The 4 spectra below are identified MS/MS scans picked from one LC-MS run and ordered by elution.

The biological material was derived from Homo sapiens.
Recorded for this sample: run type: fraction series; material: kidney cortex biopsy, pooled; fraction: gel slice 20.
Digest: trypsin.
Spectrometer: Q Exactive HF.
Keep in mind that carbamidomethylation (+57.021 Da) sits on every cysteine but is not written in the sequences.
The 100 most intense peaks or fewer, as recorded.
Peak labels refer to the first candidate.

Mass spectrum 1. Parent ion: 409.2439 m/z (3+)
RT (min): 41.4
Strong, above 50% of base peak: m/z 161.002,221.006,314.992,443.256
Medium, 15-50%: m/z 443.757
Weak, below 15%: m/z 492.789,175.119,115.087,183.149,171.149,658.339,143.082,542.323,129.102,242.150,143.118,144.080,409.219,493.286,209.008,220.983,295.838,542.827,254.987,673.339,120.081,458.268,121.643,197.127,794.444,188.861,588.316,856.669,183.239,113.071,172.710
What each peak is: a2 115.087, b2 143.082, y1 175.119, b3 242.150, y7 2+ 443.256, y7 2+ M+1 443.757, y8 2+ 492.789, y8 2+ M+1 493.286, y9 2+ 542.323, y9 2+ M+1 542.827, y5-NH3 658.339
Proposed peptides:
1. AAVVPLGTWRR [very likely, 90%]
Monoisotopic mass: 1224.7091 Da
Matched intensity: 30%
Precursor neutral mass: 1224.710 Da

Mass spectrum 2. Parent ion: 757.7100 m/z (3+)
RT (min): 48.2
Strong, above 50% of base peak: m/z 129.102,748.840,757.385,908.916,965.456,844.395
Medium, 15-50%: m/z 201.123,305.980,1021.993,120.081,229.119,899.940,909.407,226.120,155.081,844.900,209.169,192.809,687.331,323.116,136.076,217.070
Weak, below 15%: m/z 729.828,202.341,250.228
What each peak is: F immonium 120.081, a2 201.123, y3 2+ 226.120, b2 229.119, y11 2+ 687.331, y14 2+ 844.395, y14 2+ M+1 844.900, y15 2+ 908.916, y16 2+ 965.456, y17 2+ 1021.993
Proposed peptides:
1. EVLLEAQDMAVRDHNVEFR [very likely, 90%]
Monoisotopic mass: 2270.1114 Da
Matched intensity: 43%
Precursor neutral mass: 2270.108 Da

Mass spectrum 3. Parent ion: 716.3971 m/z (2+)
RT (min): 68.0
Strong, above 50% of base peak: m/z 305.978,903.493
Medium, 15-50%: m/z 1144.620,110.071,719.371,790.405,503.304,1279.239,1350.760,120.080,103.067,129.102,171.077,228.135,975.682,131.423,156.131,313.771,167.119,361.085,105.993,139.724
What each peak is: y1-H2O 129.102, b2-H2O 171.077, int. VGA 228.135, y4 503.304, y6 719.371, y7 790.405, y8 903.493, y11 1144.620
Proposed peptides:
1. STVGALLASELGWK [very likely, 90%]
Monoisotopic mass: 1430.7769 Da
Matched intensity: 42%
Precursor neutral mass: 1430.780 Da

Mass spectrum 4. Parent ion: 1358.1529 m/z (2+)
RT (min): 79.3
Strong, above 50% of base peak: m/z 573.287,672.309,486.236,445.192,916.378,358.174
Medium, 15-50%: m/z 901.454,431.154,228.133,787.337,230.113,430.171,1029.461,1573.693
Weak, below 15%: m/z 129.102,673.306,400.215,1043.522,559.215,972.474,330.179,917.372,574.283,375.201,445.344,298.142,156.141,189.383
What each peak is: int. VQ 228.133, int. TQ 230.113, a3 330.179, b3 358.174, int. FVQ 375.201, int. ATQV 400.215, int. QWD 430.171, int. WDE 431.154, y4 445.192, b4 486.236, int. QWDE 559.215, y5 573.287, b5 672.309, b6 787.337, y8 901.454, b7 916.378, b8 1029.461, y10 1043.522
Proposed peptides:
1. [Gln->pyro-Glu]-QFVQWDELLCQLEAATQVKPAEE [very likely, 90%]
Monoisotopic mass: 2714.2898 Da
Matched intensity: 86%
Precursor neutral mass: 2714.291 Da